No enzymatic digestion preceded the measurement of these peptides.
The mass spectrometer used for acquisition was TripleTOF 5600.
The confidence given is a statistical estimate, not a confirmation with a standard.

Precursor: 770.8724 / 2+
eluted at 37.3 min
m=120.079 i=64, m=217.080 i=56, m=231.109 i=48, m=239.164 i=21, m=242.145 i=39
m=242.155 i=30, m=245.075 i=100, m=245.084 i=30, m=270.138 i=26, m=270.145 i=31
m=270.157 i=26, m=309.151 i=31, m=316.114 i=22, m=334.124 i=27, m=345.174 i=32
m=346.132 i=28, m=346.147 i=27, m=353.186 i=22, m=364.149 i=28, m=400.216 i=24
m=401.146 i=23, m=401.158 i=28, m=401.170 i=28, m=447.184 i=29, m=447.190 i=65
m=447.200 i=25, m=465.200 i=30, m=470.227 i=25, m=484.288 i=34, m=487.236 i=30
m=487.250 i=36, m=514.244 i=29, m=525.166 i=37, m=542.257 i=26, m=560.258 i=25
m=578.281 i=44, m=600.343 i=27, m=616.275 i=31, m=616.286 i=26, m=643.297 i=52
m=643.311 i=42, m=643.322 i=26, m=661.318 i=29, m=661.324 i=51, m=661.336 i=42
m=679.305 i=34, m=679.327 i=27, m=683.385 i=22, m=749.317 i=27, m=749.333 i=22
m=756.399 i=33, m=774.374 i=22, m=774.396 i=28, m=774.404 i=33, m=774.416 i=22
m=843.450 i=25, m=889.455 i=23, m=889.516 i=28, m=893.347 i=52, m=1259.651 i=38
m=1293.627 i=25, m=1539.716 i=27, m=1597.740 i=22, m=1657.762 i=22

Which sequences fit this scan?
TDFTLTISSLQAED
Match confidence: almost certain
Competing matches: none

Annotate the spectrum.
334.12  y3 +AED
749.33  y7
217.08  b2 +TD
364.15  b3 +F
465.20  b4 +T
578.28  b5 +L
679.33  b6 +T
245.08  y2-H2O
316.11  y3-H2O
447.19  b4-H2O
661.32  b6-H2O
774.40  b7-H2O
400.22  int(SLQA)
120.08  imm. F

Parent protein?
Immunoglobulin kappa variable 4-1 (IGKV4-1, P06312), residues 95 to 108.

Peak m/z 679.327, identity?
The peak at m/z 679.327 is the ion b6, which here means the first 6 residues (TDFTLT), charge 1+.